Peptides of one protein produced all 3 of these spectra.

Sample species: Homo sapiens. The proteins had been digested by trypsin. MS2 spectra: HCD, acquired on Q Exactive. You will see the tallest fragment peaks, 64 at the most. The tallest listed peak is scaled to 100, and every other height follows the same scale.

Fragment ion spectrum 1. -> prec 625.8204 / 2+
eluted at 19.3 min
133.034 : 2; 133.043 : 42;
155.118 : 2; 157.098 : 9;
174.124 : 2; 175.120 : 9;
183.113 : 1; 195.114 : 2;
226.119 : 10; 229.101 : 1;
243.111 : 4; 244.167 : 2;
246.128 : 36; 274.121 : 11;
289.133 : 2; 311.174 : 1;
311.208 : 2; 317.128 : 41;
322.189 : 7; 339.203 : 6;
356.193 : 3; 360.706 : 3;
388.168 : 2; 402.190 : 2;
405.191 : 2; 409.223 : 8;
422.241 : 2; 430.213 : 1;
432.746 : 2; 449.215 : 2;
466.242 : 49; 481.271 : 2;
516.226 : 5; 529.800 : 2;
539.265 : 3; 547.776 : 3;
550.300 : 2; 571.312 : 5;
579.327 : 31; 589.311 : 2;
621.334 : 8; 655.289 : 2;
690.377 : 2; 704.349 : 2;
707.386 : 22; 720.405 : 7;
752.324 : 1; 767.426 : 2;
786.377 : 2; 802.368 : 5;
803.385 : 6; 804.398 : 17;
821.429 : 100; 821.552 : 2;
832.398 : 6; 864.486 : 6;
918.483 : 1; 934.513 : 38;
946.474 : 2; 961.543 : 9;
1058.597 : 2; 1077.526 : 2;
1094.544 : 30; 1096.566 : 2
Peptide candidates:
- GVC(+57.02)INQIGSFR (prob. 99%)
Fragment ions:
133.034 : 2 (none); 133.043 : 42 (Imm-C(cam));
155.118 : 2 (none); 157.098 : 9 (b2);
174.124 : 2 (none); 175.120 : 9 (y1);
183.113 : 1 (none); 195.114 : 2 (none);
226.119 : 10 (none); 229.101 : 1 (none);
243.111 : 4 (int NQ); 244.167 : 2 (none);
246.128 : 36 (int C(+57.02)I-28); 274.121 : 11 (int C(+57.02)I);
289.133 : 2 (a3); 311.174 : 1 (none);
311.208 : 2 (none); 317.128 : 41 (b3);
322.189 : 7 (y2); 339.203 : 6 (none);
356.193 : 3 (int INQ); 360.706 : 3 (none);
388.168 : 2 (int C(+57.02)IN); 402.190 : 2 (none);
405.191 : 2 (none); 409.223 : 8 (y3);
422.241 : 2 (none); 430.213 : 1 (b4);
432.746 : 2 (none); 449.215 : 2 (y4-17);
466.242 : 49 (y4); 481.271 : 2 (none);
516.226 : 5 (int C(+57.02)INQ); 529.800 : 2 (none);
539.265 : 3 (y9-17^2); 547.776 : 3 (y9^2);
550.300 : 2 (none); 571.312 : 5 (none);
579.327 : 31 (y5); 589.311 : 2 (none);
621.334 : 8 (none); 655.289 : 2 (b6-17);
690.377 : 2 (none); 704.349 : 2 (none);
707.386 : 22 (y6); 720.405 : 7 (none);
752.324 : 1 (none); 767.426 : 2 (none);
786.377 : 2 (none); 802.368 : 5 (none);
803.385 : 6 (none); 804.398 : 17 (y7-17);
821.429 : 100 (y7); 821.552 : 2 (none);
832.398 : 6 (none); 864.486 : 6 (none);
918.483 : 1 (none); 934.513 : 38 (y8);
946.474 : 2 (none); 961.543 : 9 (none);
1058.597 : 2 (none); 1077.526 : 2 (y9-17);
1094.544 : 30 (y9); 1096.566 : 2 (none)

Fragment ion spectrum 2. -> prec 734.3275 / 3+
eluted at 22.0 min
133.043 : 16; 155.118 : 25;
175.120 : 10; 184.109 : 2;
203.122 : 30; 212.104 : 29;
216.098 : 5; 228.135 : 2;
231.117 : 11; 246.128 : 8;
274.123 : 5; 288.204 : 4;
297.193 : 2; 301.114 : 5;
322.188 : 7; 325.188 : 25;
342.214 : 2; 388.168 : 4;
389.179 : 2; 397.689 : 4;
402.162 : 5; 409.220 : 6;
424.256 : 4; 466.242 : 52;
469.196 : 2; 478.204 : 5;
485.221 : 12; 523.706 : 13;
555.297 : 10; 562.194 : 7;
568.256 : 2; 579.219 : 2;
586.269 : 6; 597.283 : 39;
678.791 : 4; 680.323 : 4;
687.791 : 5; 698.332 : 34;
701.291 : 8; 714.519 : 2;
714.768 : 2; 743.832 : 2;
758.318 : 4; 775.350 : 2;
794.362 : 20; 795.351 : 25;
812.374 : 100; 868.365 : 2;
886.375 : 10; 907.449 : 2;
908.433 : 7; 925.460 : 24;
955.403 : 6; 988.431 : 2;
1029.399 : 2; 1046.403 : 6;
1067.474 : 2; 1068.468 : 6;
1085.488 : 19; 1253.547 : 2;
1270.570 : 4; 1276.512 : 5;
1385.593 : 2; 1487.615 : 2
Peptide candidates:
- VMPNLC(+57.02)TN(+0.98)GQC(+57.02)INTMGSFR (prob. 98%)
Fragment ions:
133.043 : 16 (Imm-C(cam)); 155.118 : 25 (none);
175.120 : 10 (y1); 184.109 : 2 (int PN-28);
203.122 : 30 (a2); 212.104 : 29 (int PN);
216.098 : 5 (int NT); 228.135 : 2 (int NL);
231.117 : 11 (b2); 246.128 : 8 (int LC(+57.02)-28);
274.123 : 5 (int LC(+57.02)); 288.204 : 4 (none);
297.193 : 2 (none); 301.114 : 5 (int N(+0.98)GQ);
322.188 : 7 (y2); 325.188 : 25 (int PNL);
342.214 : 2 (none); 388.168 : 4 (int NLC(+57.02));
389.179 : 2 (none); 397.689 : 4 (y7-18^2);
402.162 : 5 (int TN(+0.98)GQ); 409.220 : 6 (y3);
424.256 : 4 (none); 466.242 : 52 (y4);
469.196 : 2 (none); 478.204 : 5 (none);
485.221 : 12 (int PNLC(+57.02)); 523.706 : 13 (none);
555.297 : 10 (b5); 562.194 : 7 (none);
568.256 : 2 (none); 579.219 : 2 (none);
586.269 : 6 (int PNLC(+57.02)T); 597.283 : 39 (y5);
678.791 : 4 (none); 680.323 : 4 (y6-18);
687.791 : 5 (none); 698.332 : 34 (y6);
701.291 : 8 (int PNLC(+57.02)TN(+0.98)); 714.519 : 2 (none);
714.768 : 2 (none); 743.832 : 2 (y13^2);
758.318 : 4 (none); 775.350 : 2 (none);
794.362 : 20 (y7-18); 795.351 : 25 (y7-17);
812.374 : 100 (y7); 868.365 : 2 (none);
886.375 : 10 (none); 907.449 : 2 (y8-18);
908.433 : 7 (y8-17); 925.460 : 24 (y8);
955.403 : 6 (none); 988.431 : 2 (b9);
1029.399 : 2 (none); 1046.403 : 6 (none);
1067.474 : 2 (y9-18); 1068.468 : 6 (y9-17);
1085.488 : 19 (y9); 1253.547 : 2 (y11-17);
1270.570 : 4 (y11); 1276.512 : 5 (b11);
1385.593 : 2 (y12); 1487.615 : 2 (none)

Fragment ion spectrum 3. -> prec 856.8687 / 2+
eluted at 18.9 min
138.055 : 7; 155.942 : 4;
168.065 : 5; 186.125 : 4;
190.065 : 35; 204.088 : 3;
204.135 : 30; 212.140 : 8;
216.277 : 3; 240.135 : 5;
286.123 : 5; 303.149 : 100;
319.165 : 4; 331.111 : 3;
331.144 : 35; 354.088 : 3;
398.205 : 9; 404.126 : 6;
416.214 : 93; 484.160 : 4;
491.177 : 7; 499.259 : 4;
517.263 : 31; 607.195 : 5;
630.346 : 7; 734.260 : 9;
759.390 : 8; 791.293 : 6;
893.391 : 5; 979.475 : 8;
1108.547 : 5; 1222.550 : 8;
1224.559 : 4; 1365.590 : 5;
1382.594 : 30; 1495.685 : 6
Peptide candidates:
- (+57.02)-C(+57.02)LC(+57.02)NEGYELTPDGK (prob. 90%)
Fragment ions:
138.055 : 7 (none); 155.942 : 4 (none);
168.065 : 5 (none); 186.125 : 4 (y2-18);
190.065 : 35 (a1); 204.088 : 3 (none);
204.135 : 30 (y2); 212.140 : 8 (none);
216.277 : 3 (none); 240.135 : 5 (none);
286.123 : 5 (none); 303.149 : 100 (a2);
319.165 : 4 (y3); 331.111 : 3 (none);
331.144 : 35 (b2); 354.088 : 3 (none);
398.205 : 9 (y4-18); 404.126 : 6 (int C(+57.02)NE);
416.214 : 93 (y4); 484.160 : 4 (none);
491.177 : 7 (b3); 499.259 : 4 (none);
517.263 : 31 (y5); 607.195 : 5 (none);
630.346 : 7 (y6); 734.260 : 9 (b5);
759.390 : 8 (y7); 791.293 : 6 (none);
893.391 : 5 (none); 979.475 : 8 (y9);
1108.547 : 5 (none); 1222.550 : 8 (y11);
1224.559 : 4 (none); 1365.590 : 5 (none);
1382.594 : 30 (y12); 1495.685 : 6 (y13)

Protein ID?
Fibrillin-2 (FBN2, P35556).